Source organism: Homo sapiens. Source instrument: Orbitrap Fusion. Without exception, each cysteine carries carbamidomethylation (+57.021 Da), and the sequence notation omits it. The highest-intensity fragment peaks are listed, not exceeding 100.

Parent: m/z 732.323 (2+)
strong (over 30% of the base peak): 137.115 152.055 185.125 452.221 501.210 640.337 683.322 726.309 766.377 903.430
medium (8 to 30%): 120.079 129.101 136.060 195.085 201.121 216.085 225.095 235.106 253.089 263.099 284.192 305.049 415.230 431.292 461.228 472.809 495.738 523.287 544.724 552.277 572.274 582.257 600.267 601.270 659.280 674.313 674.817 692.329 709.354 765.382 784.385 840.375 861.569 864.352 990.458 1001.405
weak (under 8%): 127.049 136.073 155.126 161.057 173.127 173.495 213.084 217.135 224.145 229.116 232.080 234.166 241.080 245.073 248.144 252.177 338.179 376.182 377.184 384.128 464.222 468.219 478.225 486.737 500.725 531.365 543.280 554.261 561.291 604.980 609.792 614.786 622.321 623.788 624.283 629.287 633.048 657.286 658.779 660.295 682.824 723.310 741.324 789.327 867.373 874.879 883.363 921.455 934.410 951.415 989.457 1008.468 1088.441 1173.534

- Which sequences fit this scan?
  FDLSHGS[Phospho]PQMVR[Label:13C(6)15N(4)] [0.99]

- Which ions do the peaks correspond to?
  185.13 is y1 +R[Label:13C(6)15N(4)]; 284.19 is y2 +V; 415.23 is y3 +M; 543.28 is y4 +Q; 640.34 is y5 +P; 864.35 is y7 +GS[Phospho]; 1001.41 is y8 +H; 501.21 is y8++; 1088.44 is y9 +S; 544.72 is y9++; 601.27 is y10++ +L; 658.78 is y11++ +D; 263.10 is b2 +FD; 376.18 is b3 +L; 600.27 is b5 +SH; 657.29 is b6 +G; 709.35 is y6-H3PO4; 789.33 is y6-H2O; 766.38 is y7-H3PO4; 903.43 is y8-H3PO4; 452.22 is y8-H3PO4++; 990.46 is y9-H3PO4; 495.74 is y9-H3PO4++; 552.28 is y10-H3PO4++; 609.79 is y11-H3PO4++; 582.26 is b5-H2O; 726.31 is b7-H3PO4; 951.42 is b9-H3PO4; 235.11 is a2; 572.27 is a5; 629.29 is a6; 683.32 is parent-H3PO4++; 723.31 is parent-H2O++; 173.13 is internal LS-CO; 195.09 is internal HG; 201.12 is internal LS; 225.10 is internal SH; 229.12 is internal DL; 338.18 is internal LSH; 120.08 is immonium F; 659.28 is y11++ isotope

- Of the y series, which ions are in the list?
  y1, y2, y3, y4, y5, y7, y8, y9, y10 and y11.

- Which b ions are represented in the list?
  b2, b3, b5 and b6.

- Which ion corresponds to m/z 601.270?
  mz=601.270; ion=y10++; description=the last 10 residues (LSHGSPQMVR), charge 2+